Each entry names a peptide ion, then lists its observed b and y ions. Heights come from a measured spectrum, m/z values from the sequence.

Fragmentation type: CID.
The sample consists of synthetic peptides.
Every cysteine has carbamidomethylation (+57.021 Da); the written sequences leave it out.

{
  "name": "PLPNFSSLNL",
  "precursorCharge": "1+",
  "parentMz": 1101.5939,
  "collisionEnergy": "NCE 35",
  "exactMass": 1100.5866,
  "peakList": [[359.229, 15, "y3"], [446.261, 15, "y4"], [569.308, 38, "b5"], [656.340, 18, "b6"], [680.361, 5, "y6"], [743.372, 21, "b7"], [856.456, 100, "b8"], [891.457, 77, "y8"], [970.499, 51, "b9"]]
}

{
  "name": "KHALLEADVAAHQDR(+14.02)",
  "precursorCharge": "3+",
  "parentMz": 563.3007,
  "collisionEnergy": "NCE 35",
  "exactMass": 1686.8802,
  "peakList": [[189.135, 17, "y1"], [266.161, 7, "b2"], [285.143, 10, "y4^2+"], [304.162, 7, "y2"], [320.662, 7, "y5^2+"], [337.198, 3, "b3"], [356.180, 7, "y6^2+"], [382.227, 3, "b7^2+"], [405.714, 38, "y7^2+"], [432.220, 21, "y3"], [439.740, 10, "b8^2+"], [450.282, 10, "b4"], [463.228, 10, "y8^2+"], [489.274, 10, "b9^2+"], [498.746, 28, "y9^2+"], [524.793, 17, "b10^2+"], [569.279, 17, "y4"], [619.810, 10, "y11^2+"], [628.841, 7, "b12^2+"], [640.316, 24, "y5"], [676.352, 31, "y12^2+"], [692.409, 10, "b6"], [692.870, 3, "b13^2+"], [711.353, 69, "y6"], [750.384, 21, "b14^2+"], [780.400, 100, "y14^2+"], [810.422, 7, "y7"], [878.473, 14, "b8"], [977.541, 3, "b9"]]
}

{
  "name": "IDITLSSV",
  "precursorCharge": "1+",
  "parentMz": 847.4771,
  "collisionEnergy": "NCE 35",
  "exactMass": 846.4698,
  "peakList": [[292.150, 3, "y3"], [342.202, 7, "b3"], [405.234, 8, "y4"], [443.250, 56, "b4"], [506.282, 20, "y5"], [556.334, 100, "b5"], [619.366, 11, "y6"], [643.366, 45, "b6"], [730.398, 48, "b7"]]
}